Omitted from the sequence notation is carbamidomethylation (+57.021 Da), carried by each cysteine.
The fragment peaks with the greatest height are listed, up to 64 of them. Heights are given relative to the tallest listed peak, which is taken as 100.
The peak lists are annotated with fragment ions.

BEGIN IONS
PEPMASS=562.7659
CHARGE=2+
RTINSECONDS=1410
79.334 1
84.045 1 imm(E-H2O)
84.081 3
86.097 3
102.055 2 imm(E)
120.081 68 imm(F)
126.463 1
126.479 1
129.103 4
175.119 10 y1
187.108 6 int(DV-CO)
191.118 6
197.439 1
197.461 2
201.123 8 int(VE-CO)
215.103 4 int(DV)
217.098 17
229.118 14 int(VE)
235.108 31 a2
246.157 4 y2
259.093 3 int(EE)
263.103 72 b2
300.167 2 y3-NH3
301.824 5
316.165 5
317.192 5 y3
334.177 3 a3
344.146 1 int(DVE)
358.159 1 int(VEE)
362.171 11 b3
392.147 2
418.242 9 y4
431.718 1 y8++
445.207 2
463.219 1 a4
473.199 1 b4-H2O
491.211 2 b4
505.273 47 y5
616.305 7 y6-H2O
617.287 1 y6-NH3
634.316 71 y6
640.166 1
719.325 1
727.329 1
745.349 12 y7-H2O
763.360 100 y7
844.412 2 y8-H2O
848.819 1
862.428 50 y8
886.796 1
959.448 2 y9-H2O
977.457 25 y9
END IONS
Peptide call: FDVEESTAAR
Probability correct: 99%
PTMs: none | Calculated mass: 1123.5146 Da | Precursor mass error: +2.4 ppm | Bonds covered: 9 of 9 | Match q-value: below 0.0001 | Protein match: D-3-phosphoglycerate dehydrogenase (SMACR_03452, A0A8S8ZXM4) | Protein positions: 322-331 | Stretches of unproven order: none

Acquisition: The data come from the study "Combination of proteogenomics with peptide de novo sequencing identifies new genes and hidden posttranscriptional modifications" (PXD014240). The sample was prepared from Sordaria macrospora. Conditions of this sample: strain: R19027 (wild type); genotype: wild type; genome: PRJNA391581; material: mycelium; time: 7 days; medium: BMM liquid medium; method: trypsin digestion, pH 8. Proteolytic enzyme: trypsin.